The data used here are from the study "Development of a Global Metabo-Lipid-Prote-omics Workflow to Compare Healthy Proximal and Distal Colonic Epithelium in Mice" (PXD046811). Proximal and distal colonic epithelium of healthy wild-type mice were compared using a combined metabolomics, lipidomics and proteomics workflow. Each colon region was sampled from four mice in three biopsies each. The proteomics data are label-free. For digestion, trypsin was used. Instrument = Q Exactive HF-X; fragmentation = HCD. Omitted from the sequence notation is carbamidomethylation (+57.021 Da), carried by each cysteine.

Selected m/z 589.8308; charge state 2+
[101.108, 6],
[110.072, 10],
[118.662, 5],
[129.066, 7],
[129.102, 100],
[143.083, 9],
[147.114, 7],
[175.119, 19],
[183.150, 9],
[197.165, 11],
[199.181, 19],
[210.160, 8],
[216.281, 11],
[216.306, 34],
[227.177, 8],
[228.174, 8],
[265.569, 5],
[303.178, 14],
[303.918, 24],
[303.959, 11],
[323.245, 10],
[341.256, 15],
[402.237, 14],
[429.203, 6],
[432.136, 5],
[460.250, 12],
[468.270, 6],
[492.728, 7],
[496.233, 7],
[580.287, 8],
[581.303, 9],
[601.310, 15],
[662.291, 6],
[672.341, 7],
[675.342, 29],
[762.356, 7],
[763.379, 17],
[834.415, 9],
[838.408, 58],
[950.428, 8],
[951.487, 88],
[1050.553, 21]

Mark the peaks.
951.487 y8; 838.408 y7; 675.342 y6; 1050.553 y9; 175.119 y1; 341.256 b3; 460.250 y4; 323.245 b3-H2O; 210.160 b2-H2O; 228.174 b2; 101.108 a1

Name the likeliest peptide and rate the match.
  KVIYSQPSTR - almost certain

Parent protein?
Junctional adhesion molecule A (F11r, O88792), residues 278 to 287.

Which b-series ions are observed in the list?
b2 and b3.